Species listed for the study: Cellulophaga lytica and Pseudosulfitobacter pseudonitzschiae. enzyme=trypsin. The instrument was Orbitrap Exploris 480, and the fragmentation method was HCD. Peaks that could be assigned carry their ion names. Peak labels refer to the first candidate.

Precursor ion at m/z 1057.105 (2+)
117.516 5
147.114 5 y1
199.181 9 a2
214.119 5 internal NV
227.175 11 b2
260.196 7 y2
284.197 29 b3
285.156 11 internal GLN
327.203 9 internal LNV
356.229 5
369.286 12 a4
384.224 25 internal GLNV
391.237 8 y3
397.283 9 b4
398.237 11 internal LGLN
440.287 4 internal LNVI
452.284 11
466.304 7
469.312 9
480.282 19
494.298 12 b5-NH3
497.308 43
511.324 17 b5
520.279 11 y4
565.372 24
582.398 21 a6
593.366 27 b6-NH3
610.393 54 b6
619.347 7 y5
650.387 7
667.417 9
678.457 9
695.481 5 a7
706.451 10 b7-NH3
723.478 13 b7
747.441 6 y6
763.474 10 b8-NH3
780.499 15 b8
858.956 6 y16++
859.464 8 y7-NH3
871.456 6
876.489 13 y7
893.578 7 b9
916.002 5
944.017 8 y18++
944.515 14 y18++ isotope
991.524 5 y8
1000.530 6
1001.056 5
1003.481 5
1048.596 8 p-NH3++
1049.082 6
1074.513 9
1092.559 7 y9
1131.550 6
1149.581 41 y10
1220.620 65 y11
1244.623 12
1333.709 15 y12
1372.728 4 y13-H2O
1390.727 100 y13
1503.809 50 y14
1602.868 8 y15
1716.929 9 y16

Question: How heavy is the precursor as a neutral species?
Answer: Computed: 2112.195 Da. Method: (m/z − 1.00728) × 2.

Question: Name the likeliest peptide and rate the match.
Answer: ILGLNVIGIAGTDEKVEMLK (0.99)

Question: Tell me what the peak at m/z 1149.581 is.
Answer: At m/z 1149.581: y10, corresponding to the last 10 residues (GTDEKVEMLK), charge 1+.

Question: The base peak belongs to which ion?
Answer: The ion y13 gives the peak at m/z 1390.727; it corresponds to the last 13 residues (GIAGTDEKVEMLK), charge 1+.

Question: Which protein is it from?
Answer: 2-alkenal reductase (Celly_2842, F0RBK9, Cellulophaga lytica), residues 167 to 186.

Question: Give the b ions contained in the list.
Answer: b2, b3, b4, b5, b6, b7, b8 and b9.